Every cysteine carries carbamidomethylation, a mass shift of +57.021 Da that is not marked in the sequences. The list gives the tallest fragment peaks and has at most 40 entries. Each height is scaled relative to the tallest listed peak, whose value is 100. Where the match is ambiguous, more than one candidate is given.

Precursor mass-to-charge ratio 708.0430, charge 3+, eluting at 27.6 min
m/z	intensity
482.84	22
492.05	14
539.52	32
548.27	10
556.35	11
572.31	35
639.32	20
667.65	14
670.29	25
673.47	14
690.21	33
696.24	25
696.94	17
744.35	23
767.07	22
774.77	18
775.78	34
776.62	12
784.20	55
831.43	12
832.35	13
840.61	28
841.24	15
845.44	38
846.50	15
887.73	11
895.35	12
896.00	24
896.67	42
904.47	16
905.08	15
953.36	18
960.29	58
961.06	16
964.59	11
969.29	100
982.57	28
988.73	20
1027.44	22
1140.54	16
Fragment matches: 482.84 (y10-H2O++) | 492.05 (y10++) | 548.27 (y11++) | 556.35 (b5+) | 572.31 (y6+) | 639.32 (b11++) | 670.29 (y7-NH3+ or y13++) | 690.21 (b12++) | 744.35 (y8+) | 775.78 (b14++) | 784.20 (y15++) | 831.43 (y16-H2O++) | 832.35 (b15++) | 840.61 (y16++) | 845.44 (y9+) | 846.50 (y9+ isotope) | 896.67 (b17++) | 904.47 (y17++) | 969.29 (y18++) | 982.57 (y10+) | 988.73 (b19++) | 1027.44 (b9+) | 1140.54 (b10+)
Plausible peptides:
1. GKEQIEVNELHTGDIGALAK: very high
Elemental formula: C91H152N26O32
Matched intensity: 66%
Organism: Anaerotignum neopropionicum

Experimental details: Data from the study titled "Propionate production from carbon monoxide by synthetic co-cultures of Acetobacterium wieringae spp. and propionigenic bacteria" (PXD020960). The study's record names Acetobacterium wieringae and Anaerotignum neopropionicum DSM 3847. Experimental condition: strain: Acetobacterium wieringae strain JM + Anaerotignum neopropionicum DSM 3847; material: cell pellet; treatment: carbon monoxide with 20 mM acetate; medium: basal medium with 1 mM formate, 0.1 g/L yeast extract, 20 mM acetate, CO/N2/CO2 (50:30:20) headspace; time: day 15; extract: SDS lysate, in-gel trypsin digest; fraction: gel slice 1. Enzyme used for proteolysis: trypsin. Acquisition details: instrument LTQ Orbitrap, fragmentation CID. Fragment tolerance: 0.5 m/z.